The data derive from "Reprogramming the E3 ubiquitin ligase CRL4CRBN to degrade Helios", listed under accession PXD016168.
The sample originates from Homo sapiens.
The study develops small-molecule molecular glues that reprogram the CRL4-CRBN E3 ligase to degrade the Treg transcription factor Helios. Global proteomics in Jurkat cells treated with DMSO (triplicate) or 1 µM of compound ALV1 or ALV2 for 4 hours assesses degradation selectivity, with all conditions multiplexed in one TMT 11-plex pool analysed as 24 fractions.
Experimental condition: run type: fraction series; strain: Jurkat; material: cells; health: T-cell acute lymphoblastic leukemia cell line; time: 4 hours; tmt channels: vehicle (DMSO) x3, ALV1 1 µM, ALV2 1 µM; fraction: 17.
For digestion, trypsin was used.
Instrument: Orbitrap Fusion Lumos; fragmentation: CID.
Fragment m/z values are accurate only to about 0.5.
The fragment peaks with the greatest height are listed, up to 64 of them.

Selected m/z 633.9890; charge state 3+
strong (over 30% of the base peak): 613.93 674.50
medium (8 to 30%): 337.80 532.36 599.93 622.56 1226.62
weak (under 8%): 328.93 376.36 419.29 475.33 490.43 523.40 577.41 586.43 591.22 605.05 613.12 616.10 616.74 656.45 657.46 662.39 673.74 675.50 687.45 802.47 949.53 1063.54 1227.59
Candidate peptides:
* [TMT6plex]-QEVTDM[Oxidation]NYPSNK[TMT6plex] (99%)
PTMs: a TMT 6/10/11-plex tag on the N-terminus, oxidation on M6 and a TMT 6/10/11-plex tag on K12
Matched intensity: 84%
Backbone bonds with an ion: 9 of 11
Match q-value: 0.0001
Protein match: NAD-dependent protein deacetylase sirtuin-1 (SIRT1, Q96EB6)
Organism: Homo sapiens
Observed mass: 1898.945 Da
Order not shown by the fragments: Q1-V3
Explained peaks:
376.36 y1
490.43 y2
577.41 y3
674.50 y4
337.80 y4²⁺
419.29 y5²⁺
586.43 b3
687.45 b4
802.47 b5
949.53 b6
1063.54 b7
532.36 b7²⁺
1226.62 b8
613.93 b8²⁺
656.45 y4-H2O
605.05 b8-H2O²⁺
675.50 y4 M+1
1227.59 b8 M+1